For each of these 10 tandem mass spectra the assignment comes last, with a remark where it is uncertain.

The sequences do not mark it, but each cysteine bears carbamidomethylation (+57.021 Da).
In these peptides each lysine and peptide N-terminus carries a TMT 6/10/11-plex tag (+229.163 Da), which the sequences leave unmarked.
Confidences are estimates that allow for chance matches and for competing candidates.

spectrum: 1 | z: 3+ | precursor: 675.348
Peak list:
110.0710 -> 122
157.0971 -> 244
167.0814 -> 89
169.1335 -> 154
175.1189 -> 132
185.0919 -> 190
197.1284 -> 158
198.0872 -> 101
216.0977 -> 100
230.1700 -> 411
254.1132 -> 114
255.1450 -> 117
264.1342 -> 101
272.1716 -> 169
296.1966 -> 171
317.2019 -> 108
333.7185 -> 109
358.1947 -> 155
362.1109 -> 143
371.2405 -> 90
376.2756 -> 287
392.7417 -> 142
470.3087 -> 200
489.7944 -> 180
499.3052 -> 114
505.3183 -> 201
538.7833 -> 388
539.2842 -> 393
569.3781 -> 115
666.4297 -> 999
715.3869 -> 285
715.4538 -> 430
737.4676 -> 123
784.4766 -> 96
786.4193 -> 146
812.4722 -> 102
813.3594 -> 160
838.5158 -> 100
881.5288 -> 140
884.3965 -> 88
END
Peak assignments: {"175.12": "y1 +R", "272.17": "y2 +P", "371.24": "y3 +V", "470.31": "y4 +V", "569.38": "y5 +V", "666.43": "y6 +P", "333.72": "y6²⁺", "737.47": "y7 +A", "838.52": "y8 +T", "317.20": "b1 +S", "813.36": "b5", "884.40": "b6 +A", "255.15": "y2-NH3", "499.31": "b3-H3PO4", "715.39": "b5-H3PO4", "786.42": "b6-H3PO4", "296.20": "internal-PVV", "230.17": "tag ion"}
Candidates, best first:
  SLS[Phospho]TDASTNTAPVVVPR (90%)
  SLST[Phospho]DASTNTAPVVVPR (10%)
Mods: phosphorylation on S3; Bonds covered: 11 of 16; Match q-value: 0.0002

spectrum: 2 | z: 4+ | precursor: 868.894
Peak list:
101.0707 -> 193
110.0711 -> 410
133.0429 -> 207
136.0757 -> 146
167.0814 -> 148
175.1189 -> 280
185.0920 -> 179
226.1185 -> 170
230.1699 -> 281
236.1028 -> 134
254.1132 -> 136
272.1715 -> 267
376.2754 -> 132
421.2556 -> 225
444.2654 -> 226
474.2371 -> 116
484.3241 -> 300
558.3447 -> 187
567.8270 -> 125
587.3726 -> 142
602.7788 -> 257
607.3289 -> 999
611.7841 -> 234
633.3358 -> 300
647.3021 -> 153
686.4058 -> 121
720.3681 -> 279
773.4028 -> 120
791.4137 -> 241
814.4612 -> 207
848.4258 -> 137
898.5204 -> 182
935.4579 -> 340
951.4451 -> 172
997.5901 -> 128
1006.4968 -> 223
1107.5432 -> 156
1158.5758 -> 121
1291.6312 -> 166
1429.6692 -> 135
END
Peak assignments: {"175.12": "y1 +R", "421.26": "y3 +FV", "633.34": "y5 +PD", "720.37": "y6 +S", "848.43": "y7 +Q", "935.46": "y8 +S", "1006.50": "y9 +A", "1107.54": "y10 +T", "1291.63": "y12 +PS", "444.27": "b2 +DV", "607.33": "b3 +Y", "791.41": "b5 +PS", "951.45": "b6 +C", "773.40": "b5-H2O", "167.08": "internal-PS-H2O", "185.09": "internal-PS", "101.07": "imm(Q)", "133.04": "imm(C(cam))", "136.08": "imm(Y)", "230.17": "tag ion"}
Candidates, best first:
  DVYPSCS[Phospho]TTAASTVGNSSSPSTASQSPDFVR (40%)
  DVYPSCST[Phospho]TAASTVGNSSSPSTASQSPDFVR (20%)
  DVYPSCSTT[Phospho]AASTVGNSSSPSTASQSPDFVR (10%)
  DVYPSCSTTAASTVGNSSS[Phospho]PSTASQSPDFVR (5%)
  another sequence or form (25%)

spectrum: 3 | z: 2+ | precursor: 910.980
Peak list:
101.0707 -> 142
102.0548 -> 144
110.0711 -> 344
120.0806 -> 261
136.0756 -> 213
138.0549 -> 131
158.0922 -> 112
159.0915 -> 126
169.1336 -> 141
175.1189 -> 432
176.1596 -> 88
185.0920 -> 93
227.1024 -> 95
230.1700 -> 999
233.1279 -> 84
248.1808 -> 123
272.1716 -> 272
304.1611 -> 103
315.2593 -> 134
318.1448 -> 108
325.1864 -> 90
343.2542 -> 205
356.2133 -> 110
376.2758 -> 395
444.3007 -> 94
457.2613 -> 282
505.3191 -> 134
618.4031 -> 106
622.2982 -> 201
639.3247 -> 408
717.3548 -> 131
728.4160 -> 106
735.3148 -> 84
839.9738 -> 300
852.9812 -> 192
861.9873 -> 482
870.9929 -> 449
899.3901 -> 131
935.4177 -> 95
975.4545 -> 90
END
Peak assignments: {"376.28": "y1 +K", "505.32": "y2 +E", "618.40": "y3 +I", "343.25": "b1 +L", "444.30": "b2 +T", "728.42": "b5-H3PO4", "315.26": "a1", "861.99": "precursor-H3PO4²⁺", "102.05": "imm(E)", "120.08": "imm(F)", "230.17": "tag ion"}
Candidates, best first:
  LTNTS[Phospho]FTEIEK (45%)
  LTNT[Phospho]SFTEIEK (40%)
  LTNTSFT[Phospho]EIEK (10%)

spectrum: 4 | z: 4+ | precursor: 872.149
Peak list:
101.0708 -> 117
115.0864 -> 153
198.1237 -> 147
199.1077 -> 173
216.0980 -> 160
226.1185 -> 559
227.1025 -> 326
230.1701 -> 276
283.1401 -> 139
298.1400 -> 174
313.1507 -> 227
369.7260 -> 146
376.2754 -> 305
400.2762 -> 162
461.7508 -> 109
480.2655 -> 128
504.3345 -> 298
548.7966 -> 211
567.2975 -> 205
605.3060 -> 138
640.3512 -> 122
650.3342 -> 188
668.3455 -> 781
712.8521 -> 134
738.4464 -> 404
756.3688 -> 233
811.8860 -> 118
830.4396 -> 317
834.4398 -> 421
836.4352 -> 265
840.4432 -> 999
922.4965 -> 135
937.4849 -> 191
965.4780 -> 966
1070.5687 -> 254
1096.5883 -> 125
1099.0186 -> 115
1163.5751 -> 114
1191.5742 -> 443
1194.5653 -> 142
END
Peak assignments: {"376.28": "y1 +K", "504.33": "y2 +Q", "738.45": "y4 +PH", "369.73": "y4²⁺", "480.27": "b2 +SY", "567.30": "b3 +S", "668.35": "b4 +T", "836.44": "b6 +PA", "965.48": "b7 +E", "1191.57": "b9 +PE", "922.50": "y6-H3PO4", "461.75": "y6-H3PO4²⁺", "605.31": "y9-H3PO4²⁺", "712.85": "y12-H3PO4²⁺", "756.37": "y13-H3PO4²⁺", "1099.02": "y20-H3PO4²⁺", "650.33": "b4-H2O", "640.35": "a4", "937.48": "a7", "1163.58": "a9", "198.12": "internal-PQ-CO", "199.11": "internal-TP", "216.10": "internal-QS", "226.12": "internal-PQ", "227.10": "internal-EP", "298.14": "internal-PAE", "313.15": "internal-PQS", "101.07": "imm(Q)", "230.17": "tag ion"}
Candidates, best first:
  SYSTPAEPEPQSSASQSSGASEADS[Phospho]PHQK (90%)
Mods: phosphorylation on S25; Bonds covered: 9 of 28; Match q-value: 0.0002

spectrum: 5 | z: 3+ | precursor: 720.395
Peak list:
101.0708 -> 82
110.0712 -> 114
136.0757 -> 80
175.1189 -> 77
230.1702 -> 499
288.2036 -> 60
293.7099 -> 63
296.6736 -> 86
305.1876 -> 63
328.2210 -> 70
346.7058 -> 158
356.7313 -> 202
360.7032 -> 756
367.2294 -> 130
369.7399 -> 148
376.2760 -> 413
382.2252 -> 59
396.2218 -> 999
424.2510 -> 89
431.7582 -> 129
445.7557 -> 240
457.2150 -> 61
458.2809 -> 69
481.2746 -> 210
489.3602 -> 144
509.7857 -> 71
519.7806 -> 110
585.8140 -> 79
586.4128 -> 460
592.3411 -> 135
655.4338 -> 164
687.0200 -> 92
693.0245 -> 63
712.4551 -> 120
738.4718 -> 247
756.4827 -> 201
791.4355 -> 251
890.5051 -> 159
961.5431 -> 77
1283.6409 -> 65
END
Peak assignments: {"376.28": "y1 +K", "489.36": "y2 +I", "586.41": "y3 +P", "293.71": "y3²⁺", "367.23": "b1 +H", "424.25": "b2 +G", "592.34": "b4 +PA", "296.67": "b4²⁺", "360.70": "b5²⁺ +Q", "791.44": "b6 +A", "396.22": "b6²⁺", "890.51": "b7 +V", "445.76": "b7²⁺", "961.54": "b8 +A", "481.27": "b8²⁺", "509.79": "b9²⁺ +G", "655.43": "y4-H3PO4", "328.22": "y4-H3PO4²⁺", "756.48": "y5-H3PO4", "101.07": "imm(Q)", "110.07": "imm(H)", "230.17": "tag ion"}
Candidates, best first:
  HGPAQAVAGTSVTS[Phospho]PIK (99%)
Mods: phosphorylation on S14; Bonds covered: 11 of 16; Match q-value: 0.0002

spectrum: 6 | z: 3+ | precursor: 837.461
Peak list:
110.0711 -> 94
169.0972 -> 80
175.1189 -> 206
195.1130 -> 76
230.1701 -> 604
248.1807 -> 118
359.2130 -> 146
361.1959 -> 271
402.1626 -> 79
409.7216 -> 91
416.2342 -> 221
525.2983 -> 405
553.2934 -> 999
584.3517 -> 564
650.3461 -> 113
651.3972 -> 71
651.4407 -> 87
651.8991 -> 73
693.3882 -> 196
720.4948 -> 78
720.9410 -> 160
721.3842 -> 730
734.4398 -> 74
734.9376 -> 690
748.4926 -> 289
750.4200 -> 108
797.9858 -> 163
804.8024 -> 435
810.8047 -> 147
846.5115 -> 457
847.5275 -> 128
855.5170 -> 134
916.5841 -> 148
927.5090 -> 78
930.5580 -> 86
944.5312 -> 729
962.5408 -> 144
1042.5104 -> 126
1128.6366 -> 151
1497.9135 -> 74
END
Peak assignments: {"175.12": "y1 +R", "584.35": "y5", "1042.51": "y9", "359.21": "b1 +E", "416.23": "b2 +G", "553.29": "b3 +H", "650.35": "b4 +P", "721.38": "b5 +A", "361.20": "b5²⁺", "409.72": "b6²⁺ +P", "734.94": "b10²⁺", "750.42": "y7-H3PO4", "944.53": "y9-H3PO4", "651.40": "y10-H3PO4²⁺", "1497.91": "y12-H3PO4", "797.99": "y13-H3PO4²⁺", "846.51": "y14-H3PO4²⁺", "930.56": "y16-H3PO4²⁺", "525.30": "a3", "693.39": "a5", "804.80": "precursor-H3PO4³⁺", "169.10": "internal-PA", "195.11": "internal-PP", "651.44": "internal-PPVK", "748.49": "internal-PPPVK", "110.07": "imm(H)", "230.17": "tag ion", "651.90": "y10-H3PO4²⁺ iso1"}
Candidates, best first:
  EGHPAPPPVKPPPS[Phospho]PVNVR (99%)
Mods: phosphorylation on S14; Bonds covered: 9 of 18; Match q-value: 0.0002

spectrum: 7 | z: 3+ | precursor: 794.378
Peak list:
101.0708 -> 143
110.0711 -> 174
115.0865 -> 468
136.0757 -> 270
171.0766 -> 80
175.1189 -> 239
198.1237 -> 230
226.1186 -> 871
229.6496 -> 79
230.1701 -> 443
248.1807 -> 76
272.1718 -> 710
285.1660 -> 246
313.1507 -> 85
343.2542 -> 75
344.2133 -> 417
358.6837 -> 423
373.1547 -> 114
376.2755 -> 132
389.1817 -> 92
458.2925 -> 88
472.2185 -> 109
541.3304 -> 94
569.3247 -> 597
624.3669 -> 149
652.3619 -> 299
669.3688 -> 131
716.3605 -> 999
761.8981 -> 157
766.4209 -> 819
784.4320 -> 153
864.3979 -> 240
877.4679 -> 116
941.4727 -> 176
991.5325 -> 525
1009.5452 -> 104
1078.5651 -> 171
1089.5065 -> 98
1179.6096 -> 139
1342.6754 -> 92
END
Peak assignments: {"175.12": "y1 +R", "272.17": "y2 +P", "864.40": "y8", "1089.51": "y10 +PQ", "344.21": "b1 +N", "569.32": "b3 +PQ", "716.36": "b4 +M[Oxidation]", "941.47": "b6 +PQ", "669.37": "y7-H3PO4", "766.42": "y8-H3PO4", "991.53": "y10-H3PO4", "1078.57": "y11-H3PO4", "1179.61": "y12-H3PO4", "1342.68": "y13-H3PO4", "652.36": "b4-CH4SO", "877.47": "b6-CH4SO", "541.33": "a3", "198.12": "internal-PQ-CO", "226.12": "internal-PQ", "313.15": "internal-SPQ", "373.15": "internal-PQM[Oxidation]", "389.18": "internal-PQY", "101.07": "imm(Q)", "136.08": "imm(Y)", "230.17": "tag ion"}
Candidates, best first:
  NPQM[Oxidation]PQYTSPQPGSALS[Phospho]PR (95%)
  NPQM[Oxidation]PQYTSPQPGS[Phospho]ALSPR (5%)
Mods: oxidation on M4 and phosphorylation on S17; Bonds covered: 8 of 18

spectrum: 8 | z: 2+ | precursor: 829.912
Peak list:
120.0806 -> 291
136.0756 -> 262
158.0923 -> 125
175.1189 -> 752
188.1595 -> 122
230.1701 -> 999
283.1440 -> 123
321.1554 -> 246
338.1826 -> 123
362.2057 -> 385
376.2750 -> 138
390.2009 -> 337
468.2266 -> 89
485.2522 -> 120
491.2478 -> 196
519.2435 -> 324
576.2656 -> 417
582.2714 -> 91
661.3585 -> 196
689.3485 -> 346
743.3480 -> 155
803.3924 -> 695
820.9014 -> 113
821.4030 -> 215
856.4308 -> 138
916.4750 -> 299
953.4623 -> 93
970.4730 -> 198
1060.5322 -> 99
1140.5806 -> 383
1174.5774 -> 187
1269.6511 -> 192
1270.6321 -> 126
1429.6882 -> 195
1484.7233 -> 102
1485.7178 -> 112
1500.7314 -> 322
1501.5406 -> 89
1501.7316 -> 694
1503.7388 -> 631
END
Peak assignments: {"175.12": "y1 +R", "338.18": "y2 +Y", "485.25": "y3 +F", "743.35": "y6 +SGN", "856.43": "y7 +I", "970.47": "y8 +N", "1140.58": "y10 +GI", "390.20": "b1 +C", "519.24": "b2 +E", "576.27": "b3 +G", "689.35": "b4 +I", "803.39": "b5 +N", "916.48": "b6 +I", "1060.53": "b8 +SG", "1174.58": "b9 +N", "158.09": "y1-NH3", "321.16": "y2-NH3", "468.23": "y3-NH3", "582.27": "y4-NH3", "362.21": "a1", "491.25": "a2", "661.36": "a4", "820.90": "precursor-H2O²⁺", "821.40": "precursor-NH3²⁺", "120.08": "imm(F)", "136.08": "imm(Y)", "230.17": "tag ion"}
Candidates, best first:
  CEGINISGNFYR (99%)
Mods: only the fixed ones; Bonds covered: 10 of 11; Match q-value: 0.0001

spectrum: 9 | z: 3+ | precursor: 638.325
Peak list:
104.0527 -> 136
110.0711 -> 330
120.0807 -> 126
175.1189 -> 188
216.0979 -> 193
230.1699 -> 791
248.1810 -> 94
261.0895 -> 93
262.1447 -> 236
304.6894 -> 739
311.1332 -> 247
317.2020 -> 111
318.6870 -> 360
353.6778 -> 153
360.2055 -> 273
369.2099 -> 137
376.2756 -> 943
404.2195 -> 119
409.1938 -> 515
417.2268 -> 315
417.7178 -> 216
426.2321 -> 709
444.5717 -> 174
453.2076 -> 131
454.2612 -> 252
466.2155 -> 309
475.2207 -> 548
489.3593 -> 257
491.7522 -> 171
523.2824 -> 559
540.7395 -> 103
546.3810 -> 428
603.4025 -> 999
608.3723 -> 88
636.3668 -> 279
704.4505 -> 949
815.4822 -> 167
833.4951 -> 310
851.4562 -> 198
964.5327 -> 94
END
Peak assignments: {"376.28": "y1 +K", "489.36": "y2 +L", "546.38": "y3 +G", "603.40": "y4 +G", "704.45": "y5 +T", "833.50": "y6 +E", "964.53": "y7 +M", "317.20": "b1 +S", "454.26": "b2 +H", "311.13": "b3²⁺ +S[Phospho]", "475.22": "b6²⁺ +ITN", "540.74": "b7²⁺ +M", "815.48": "y6-H2O", "523.28": "b3-H3PO4", "262.14": "b3-H3PO4²⁺", "636.37": "b4-H3PO4", "318.69": "b4-H3PO4²⁺", "369.21": "b5-H3PO4²⁺", "409.19": "b5-H2O²⁺", "851.46": "b6-H3PO4", "426.23": "b6-H3PO4²⁺", "466.22": "b6-H2O²⁺", "491.75": "b7-H3PO4²⁺", "216.10": "internal-TN", "261.09": "internal-ME", "104.05": "imm(M)", "110.07": "imm(H)", "230.17": "tag ion"}
Candidates, best first:
  SHS[Phospho]ITNMETGGLK (98%)
Mods: phosphorylation on S3; Bonds covered: 10 of 12; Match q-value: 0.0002

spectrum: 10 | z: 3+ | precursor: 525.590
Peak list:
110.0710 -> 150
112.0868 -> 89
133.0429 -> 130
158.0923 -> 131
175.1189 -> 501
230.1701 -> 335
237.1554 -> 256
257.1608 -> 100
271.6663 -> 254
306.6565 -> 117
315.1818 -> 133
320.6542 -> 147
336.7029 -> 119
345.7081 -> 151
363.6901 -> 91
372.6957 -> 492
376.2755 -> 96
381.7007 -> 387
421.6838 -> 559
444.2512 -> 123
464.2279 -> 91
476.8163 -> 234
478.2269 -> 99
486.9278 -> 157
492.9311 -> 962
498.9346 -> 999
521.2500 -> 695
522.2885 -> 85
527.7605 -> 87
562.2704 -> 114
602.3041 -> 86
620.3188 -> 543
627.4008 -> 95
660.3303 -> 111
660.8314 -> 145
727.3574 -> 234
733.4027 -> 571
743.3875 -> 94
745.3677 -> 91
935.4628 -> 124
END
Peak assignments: {"175.12": "y1 +R", "521.25": "y4 +SCV", "620.32": "y5 +V", "733.40": "y6 +I", "935.46": "y8 +SD", "237.16": "b2²⁺ +SR", "320.65": "b3²⁺ +S[Phospho]", "421.68": "b5²⁺ +SD", "478.23": "b6²⁺ +I", "527.76": "b7²⁺ +V", "158.09": "y1-NH3", "257.16": "y2-NH3", "602.30": "y5-H2O", "271.67": "b3-H3PO4²⁺", "315.18": "b4-H3PO4²⁺", "372.70": "b5-H3PO4²⁺", "522.29": "b8-H3PO4²⁺", "562.27": "b8-H2O²⁺", "492.93": "precursor-H3PO4³⁺", "112.09": "imm(R-NH3)", "133.04": "imm(C(cam))", "230.17": "tag ion"}
Candidates, best first:
  SRS[Phospho]SDIVSCVR (90%)
  S[Phospho]RSSDIVSCVR (5%)
Mods: phosphorylation on S3; Bonds covered: 6 of 10; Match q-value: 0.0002

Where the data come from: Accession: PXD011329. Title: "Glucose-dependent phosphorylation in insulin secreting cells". Species: Rattus norvegicus. Digestion: trypsin. Spectra from LTQ Orbitrap Elite.